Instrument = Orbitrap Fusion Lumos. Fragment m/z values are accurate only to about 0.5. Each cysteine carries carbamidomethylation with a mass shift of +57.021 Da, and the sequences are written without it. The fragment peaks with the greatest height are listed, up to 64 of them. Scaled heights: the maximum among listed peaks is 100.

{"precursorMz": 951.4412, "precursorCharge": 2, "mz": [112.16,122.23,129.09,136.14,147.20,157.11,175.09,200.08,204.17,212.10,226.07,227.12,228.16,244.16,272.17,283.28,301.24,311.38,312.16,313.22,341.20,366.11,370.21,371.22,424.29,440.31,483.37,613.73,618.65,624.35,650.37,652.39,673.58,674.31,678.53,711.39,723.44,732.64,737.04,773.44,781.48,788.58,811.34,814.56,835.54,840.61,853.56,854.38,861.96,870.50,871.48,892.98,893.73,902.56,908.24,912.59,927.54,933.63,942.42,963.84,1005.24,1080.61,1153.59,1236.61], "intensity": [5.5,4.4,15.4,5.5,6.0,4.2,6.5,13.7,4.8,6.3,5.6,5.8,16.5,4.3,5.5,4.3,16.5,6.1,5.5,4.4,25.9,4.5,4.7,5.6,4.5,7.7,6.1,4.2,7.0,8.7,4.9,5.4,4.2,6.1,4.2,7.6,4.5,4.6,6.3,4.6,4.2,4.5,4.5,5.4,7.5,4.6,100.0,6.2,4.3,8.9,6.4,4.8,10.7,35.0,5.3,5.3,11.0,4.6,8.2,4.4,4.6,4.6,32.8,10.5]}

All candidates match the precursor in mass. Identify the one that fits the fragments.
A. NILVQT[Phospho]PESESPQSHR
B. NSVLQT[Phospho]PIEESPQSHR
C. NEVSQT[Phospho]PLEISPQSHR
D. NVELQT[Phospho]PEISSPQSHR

Which one? A, NILVQT[Phospho]PESESPQSHR. Matched b and y ions: 11 for A, 8 for B, 6 for C and 6 for D.

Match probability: 95%
Peaks accounted for:
* 157.11 = y1-H2O
* 175.09 = y1
* 200.08 = a2
* 228.16 = b2
* 312.16 = y2
* 341.20 = b3
* 440.31 = b4
* 624.35 = y5
* 711.39 = y6
* 781.48 = y13 2+
* 902.56 = precursor-H3PO4 2+
* 927.54 = y8
* 942.42 = precursor-H2O 2+
* 1153.59 = y10
* 1236.61 = y11-H3PO4